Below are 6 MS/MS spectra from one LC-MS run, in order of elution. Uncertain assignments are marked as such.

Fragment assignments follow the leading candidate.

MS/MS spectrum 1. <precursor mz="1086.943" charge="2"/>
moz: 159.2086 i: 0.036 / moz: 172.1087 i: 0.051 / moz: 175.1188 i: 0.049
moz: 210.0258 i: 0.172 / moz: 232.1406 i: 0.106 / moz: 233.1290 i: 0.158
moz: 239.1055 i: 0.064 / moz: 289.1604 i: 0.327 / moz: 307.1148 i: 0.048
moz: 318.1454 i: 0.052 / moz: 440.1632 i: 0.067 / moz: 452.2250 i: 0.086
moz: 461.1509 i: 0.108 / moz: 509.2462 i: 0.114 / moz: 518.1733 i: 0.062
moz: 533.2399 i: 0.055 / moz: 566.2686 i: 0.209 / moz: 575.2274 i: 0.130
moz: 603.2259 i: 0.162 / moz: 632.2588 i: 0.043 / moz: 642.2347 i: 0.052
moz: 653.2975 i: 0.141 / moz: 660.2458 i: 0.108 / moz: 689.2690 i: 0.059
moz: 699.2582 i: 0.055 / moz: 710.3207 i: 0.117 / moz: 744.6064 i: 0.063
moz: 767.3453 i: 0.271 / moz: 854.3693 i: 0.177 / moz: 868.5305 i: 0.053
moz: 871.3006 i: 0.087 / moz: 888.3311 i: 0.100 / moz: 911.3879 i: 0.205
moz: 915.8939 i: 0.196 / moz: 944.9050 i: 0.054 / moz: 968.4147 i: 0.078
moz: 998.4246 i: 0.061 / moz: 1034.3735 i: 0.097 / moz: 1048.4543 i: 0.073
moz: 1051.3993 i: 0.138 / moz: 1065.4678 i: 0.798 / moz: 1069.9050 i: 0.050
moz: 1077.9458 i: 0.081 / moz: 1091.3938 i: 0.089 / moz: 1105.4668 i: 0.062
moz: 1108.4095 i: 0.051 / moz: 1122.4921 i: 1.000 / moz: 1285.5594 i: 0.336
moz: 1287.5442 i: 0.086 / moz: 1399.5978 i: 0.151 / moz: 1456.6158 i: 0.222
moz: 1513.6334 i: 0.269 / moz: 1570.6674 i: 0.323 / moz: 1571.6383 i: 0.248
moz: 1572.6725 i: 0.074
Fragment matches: 175.12 y1+ +R | 232.14 y2+ +G | 289.16 y3+ +G | 452.23 y4+ +Y | 509.25 y5+ +G | 566.27 y6+ +G | 653.30 y7+ +S | 710.32 y8+ +G | 767.35 y9+ +G | 854.37 y10+ +S | 911.39 y11+ +G | 968.41 y12+ +G | 1065.47 y13+ +P | 533.24 y13++ | 1122.49 y14+ +G | 1285.56 y15+ +Y | 1399.60 y16+ +N | 1456.62 y17+ +G | 1513.63 y18+ +G | 1570.67 y19+ +G | 915.89 y21++ +PY | 440.16 b5+ | 603.23 b6+ +Y | 660.25 b7+ +G | 888.33 b10+ +GGN | 1051.40 b11+ +Y | 1108.41 b12+ +G | 1048.45 y13-NH3+ | 1105.47 y14-NH3+ | 642.23 b7-H2O+ | 699.26 b8-H2O+ | 871.30 b10-NH3+ | 1034.37 b11-NH3+ | 1091.39 b12-NH3+ | 575.23 a6+ | 1077.95 p-H2O++ | 318.15 int. GPY
Best hit: N[-17.0265]MGGPYGGGNYGPGGSGGSGGYGGR (0.70)
Observed mass: 2171.871 Da

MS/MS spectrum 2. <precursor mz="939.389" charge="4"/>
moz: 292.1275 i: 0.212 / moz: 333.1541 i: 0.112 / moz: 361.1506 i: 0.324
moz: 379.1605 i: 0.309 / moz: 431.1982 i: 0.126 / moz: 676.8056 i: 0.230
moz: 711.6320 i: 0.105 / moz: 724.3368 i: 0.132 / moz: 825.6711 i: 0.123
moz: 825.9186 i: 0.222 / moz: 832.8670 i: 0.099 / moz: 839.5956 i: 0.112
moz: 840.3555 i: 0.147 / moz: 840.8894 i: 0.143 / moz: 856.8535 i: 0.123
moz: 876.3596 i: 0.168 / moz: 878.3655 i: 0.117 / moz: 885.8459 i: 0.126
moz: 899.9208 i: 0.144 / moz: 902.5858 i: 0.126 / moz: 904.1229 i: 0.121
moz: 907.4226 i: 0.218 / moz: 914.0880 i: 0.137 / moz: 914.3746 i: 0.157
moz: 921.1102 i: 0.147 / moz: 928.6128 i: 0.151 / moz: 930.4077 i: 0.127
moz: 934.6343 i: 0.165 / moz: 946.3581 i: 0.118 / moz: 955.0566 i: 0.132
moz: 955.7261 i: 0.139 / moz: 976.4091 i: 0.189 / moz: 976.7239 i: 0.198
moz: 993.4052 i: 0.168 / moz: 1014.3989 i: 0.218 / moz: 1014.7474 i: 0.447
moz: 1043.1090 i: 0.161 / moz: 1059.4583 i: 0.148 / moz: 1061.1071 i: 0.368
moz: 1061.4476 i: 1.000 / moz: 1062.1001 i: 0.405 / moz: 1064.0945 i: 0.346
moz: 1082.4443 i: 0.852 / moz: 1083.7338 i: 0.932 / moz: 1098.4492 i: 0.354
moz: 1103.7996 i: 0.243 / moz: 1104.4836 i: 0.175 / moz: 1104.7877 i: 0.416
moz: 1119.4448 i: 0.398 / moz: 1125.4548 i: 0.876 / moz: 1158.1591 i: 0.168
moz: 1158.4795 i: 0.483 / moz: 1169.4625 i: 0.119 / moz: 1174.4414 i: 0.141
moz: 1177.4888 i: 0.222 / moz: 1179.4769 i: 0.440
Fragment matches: 724.34 y7+ | 431.20 y8++ +H | 676.81 y12++ | 856.85 y16++ | 976.41 y27+++ | 1014.40 y28+++ +N | 1082.44 y30+++ +GF | 1179.48 y32+++ +YQ | 379.16 b3+ +NTY | 361.15 b3-H2O+ | 333.15 int. QGF
Best hit: NTYQGFNGM[+15.9949]DRDYGPGSYGGMDRDYGHGSYGGQR isolated at M+3 (0.50); alternatively NTYQGFNGMDRDYGP[+15.9949]GSYGGMDRDYGHGSYGGQR isolated at M+3 (0.15); alternatively NTYQGFN[+0.9840]GM[+15.9949]DRDYGPGSYGGMDRDYGHGSYGGQR isolated at M+2 (0.10); alternatively NTYQGFNGMDRDYGPGSYGGM[+15.9949]DRDYGHGSYGGQR isolated at M+3 (0.10)
Observed mass: 3753.527 Da (M+3 peak)

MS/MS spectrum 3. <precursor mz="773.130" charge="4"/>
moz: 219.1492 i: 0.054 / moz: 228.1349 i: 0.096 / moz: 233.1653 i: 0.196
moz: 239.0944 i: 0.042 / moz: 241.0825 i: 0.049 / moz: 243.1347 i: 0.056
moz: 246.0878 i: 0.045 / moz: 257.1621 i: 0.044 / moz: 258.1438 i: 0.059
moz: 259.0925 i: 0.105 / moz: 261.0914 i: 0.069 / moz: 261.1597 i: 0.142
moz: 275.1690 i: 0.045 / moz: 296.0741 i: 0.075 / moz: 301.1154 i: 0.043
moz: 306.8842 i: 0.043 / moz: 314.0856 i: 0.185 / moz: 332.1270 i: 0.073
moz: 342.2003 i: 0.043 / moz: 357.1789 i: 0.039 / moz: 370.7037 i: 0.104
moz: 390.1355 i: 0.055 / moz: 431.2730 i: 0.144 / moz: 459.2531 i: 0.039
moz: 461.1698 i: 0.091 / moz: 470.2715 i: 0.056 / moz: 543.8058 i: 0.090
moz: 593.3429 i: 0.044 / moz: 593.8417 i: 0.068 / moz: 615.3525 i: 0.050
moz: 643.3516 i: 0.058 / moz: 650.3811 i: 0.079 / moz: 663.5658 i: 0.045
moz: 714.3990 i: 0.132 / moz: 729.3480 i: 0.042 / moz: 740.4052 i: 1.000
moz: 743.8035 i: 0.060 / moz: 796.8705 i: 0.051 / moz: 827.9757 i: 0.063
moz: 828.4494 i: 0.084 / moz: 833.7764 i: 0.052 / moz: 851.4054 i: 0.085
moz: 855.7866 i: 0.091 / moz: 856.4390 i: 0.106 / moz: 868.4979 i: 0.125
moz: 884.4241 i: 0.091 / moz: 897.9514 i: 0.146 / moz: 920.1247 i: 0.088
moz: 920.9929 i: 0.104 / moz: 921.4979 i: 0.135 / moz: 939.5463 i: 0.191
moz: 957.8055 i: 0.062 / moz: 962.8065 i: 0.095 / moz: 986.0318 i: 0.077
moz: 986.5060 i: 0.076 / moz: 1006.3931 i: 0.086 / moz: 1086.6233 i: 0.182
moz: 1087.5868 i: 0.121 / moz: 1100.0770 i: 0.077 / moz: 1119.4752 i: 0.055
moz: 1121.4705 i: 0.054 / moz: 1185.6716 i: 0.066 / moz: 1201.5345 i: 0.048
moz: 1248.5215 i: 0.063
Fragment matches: 431.27 y3+ +QKR | 643.35 y5+ +PD | 740.41 y6+ +P | 370.70 y6++ | 868.50 y7+ +K | 939.55 y8+ +A | 470.27 y8++ | 1086.62 y9+ +F | 543.81 y9++ | 1185.67 y10+ +V | 593.34 y10++ | 714.40 y12++ +EI | 828.45 y14++ +N[+0.9840]I | 921.50 y16++ +GE | 1100.08 y19++ +DLE | 920.12 y24+++ | 332.13 b3+ +AME | 461.17 b4+ +E | 1006.39 b9+ | 1119.48 b10+ +L | 1248.52 b11+ +E | 241.08 int. EE-H2O | 243.13 int. LE | 257.16 int. QK | 259.09 int. EE | 261.09 int. ME | 342.20 int. EIV | 390.14 int. MEE
Best hit: AMEEMNGKDLEGEN[+0.9840]IEIVFAKPPDQKR (0.65); alternatively AMEEMNGKDLEGENIEIVFAKPPDQKR isolated at M+1 (0.25)
Observed mass: 3088.491 Da

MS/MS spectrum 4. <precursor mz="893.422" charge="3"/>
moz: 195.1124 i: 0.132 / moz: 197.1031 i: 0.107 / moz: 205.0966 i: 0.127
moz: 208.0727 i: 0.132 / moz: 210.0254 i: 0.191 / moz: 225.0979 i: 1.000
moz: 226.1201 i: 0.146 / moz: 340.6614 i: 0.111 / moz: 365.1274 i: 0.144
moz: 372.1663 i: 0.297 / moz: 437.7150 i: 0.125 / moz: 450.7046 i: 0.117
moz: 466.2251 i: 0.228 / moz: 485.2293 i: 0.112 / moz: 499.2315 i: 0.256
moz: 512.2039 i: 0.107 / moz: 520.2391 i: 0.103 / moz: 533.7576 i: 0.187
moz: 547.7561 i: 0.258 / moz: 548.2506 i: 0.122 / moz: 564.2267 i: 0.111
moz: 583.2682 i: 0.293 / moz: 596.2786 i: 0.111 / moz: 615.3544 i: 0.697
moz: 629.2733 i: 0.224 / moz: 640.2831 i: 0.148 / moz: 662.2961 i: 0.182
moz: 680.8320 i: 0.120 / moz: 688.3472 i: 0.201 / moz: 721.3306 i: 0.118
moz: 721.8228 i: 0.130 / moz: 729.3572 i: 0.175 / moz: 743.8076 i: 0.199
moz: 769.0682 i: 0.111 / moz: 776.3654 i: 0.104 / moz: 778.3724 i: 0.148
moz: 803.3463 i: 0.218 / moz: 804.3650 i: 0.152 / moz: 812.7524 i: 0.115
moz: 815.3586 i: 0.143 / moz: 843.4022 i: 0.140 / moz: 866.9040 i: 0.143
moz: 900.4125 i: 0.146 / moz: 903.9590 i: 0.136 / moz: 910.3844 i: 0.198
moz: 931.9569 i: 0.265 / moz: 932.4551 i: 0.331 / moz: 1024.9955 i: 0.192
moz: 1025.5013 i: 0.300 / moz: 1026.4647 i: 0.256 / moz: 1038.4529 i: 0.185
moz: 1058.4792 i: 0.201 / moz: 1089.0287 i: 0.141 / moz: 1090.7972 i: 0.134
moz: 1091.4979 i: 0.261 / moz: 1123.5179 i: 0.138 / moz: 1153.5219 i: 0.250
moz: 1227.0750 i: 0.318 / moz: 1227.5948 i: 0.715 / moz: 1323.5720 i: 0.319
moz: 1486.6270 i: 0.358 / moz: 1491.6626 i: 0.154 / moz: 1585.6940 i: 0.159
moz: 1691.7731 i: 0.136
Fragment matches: nothing assigned
Best hit: unknown
Observed mass: 2677.244 Da

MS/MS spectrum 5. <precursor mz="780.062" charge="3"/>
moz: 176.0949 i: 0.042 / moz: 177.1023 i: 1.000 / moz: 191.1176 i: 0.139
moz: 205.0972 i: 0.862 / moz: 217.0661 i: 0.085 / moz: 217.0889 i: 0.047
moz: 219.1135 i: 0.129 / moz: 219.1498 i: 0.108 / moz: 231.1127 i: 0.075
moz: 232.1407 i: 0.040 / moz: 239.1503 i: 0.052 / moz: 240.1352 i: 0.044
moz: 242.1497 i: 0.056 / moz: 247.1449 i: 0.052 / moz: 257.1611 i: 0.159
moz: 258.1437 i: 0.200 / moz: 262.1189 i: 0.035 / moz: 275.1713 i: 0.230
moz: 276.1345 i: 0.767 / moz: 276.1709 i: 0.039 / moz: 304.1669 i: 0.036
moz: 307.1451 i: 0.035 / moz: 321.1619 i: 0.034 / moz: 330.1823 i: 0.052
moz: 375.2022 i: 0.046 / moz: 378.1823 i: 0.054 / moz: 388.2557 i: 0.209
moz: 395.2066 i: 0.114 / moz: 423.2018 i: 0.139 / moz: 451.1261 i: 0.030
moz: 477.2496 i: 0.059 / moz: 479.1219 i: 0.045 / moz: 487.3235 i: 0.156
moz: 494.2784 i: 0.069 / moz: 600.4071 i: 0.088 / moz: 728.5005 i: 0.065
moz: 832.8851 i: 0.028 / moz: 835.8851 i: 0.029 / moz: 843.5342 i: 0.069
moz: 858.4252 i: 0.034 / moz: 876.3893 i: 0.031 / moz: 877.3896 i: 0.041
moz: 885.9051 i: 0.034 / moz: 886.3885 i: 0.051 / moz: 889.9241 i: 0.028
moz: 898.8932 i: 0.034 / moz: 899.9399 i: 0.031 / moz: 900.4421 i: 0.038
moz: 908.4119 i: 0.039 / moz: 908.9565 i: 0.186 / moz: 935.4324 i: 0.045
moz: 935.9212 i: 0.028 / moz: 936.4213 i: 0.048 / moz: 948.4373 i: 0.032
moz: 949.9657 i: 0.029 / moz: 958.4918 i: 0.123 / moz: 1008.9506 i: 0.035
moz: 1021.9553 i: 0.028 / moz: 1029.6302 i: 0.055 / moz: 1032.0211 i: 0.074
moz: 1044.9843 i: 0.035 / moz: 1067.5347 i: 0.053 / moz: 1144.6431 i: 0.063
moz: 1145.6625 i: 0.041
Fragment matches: 275.17 y2+ +QK | 388.26 y3+ +I | 487.32 y4+ +V | 600.41 y5+ +I | 728.50 y6+ +K | 843.53 y7+ +D | 1029.63 y9+ +SV | 858.43 y14++ | 908.96 y15++ +T | 958.49 y16++ +V | 1032.02 y17++ +F | 1067.53 y18++ +A | 205.10 b2+ +GF | 276.13 b3+ +A | 423.20 b4+ +F | 257.16 y2-H2O+ | 258.14 y2-NH3+ | 900.44 y15-NH3++ | 177.10 a2+ | 395.21 a4+ | 191.12 int. FA-CO | 219.11 int. FA | 219.15 int. FV-CO | 242.15 int. IQ | 247.14 int. FV
Best hit: GFAFVTFDDH[+57.0215]DSVDKIVIQK (0.45); alternatively GFAFVTFDD[+57.0215]HDSVDKIVIQK (0.15); alternatively GFAFVTFD[+57.0215]DHDSVDKIVIQK (0.15)
Observed mass: 2337.164 Da

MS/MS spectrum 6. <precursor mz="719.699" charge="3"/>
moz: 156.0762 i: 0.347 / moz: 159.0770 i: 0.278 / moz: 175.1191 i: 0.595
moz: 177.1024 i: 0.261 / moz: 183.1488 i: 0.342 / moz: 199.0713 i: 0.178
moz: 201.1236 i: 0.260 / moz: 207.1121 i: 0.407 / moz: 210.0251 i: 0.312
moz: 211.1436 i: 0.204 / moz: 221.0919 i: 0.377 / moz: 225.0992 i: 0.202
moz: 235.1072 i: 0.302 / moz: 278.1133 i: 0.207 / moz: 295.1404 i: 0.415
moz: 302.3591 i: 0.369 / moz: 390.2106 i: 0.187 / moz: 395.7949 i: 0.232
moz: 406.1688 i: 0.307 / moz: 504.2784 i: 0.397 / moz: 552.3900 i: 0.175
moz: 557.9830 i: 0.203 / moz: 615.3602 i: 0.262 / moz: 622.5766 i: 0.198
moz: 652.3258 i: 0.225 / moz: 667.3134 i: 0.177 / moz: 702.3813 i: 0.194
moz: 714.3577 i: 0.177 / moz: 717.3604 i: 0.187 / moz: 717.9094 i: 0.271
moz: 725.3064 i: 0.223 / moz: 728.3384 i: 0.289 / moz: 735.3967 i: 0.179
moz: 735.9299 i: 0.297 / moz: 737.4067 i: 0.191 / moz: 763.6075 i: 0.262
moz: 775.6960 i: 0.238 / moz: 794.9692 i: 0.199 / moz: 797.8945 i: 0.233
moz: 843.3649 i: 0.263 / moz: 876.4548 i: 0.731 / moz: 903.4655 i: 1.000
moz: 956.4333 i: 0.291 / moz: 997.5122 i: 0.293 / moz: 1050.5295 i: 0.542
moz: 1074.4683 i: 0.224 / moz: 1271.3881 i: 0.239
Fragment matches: 175.12 y1+ +R | 390.21 y4+ +SGA | 903.47 y8+ | 1050.53 y9+ +F | 876.45 y15++ | 997.51 y18++ +GGQ | 221.09 b2+ +YG | 278.11 b3+ +G | 406.17 b4+ +Q | 702.38 int. PLFSEK
Best hit: YGGQPLFSEKFPTLW[+15.9949]SGAR (0.35)
Observed mass: 2156.075 Da

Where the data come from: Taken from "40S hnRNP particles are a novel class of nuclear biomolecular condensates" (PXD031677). The analysed material came from Homo sapiens. The protein sample was treated with trypsin for digestion.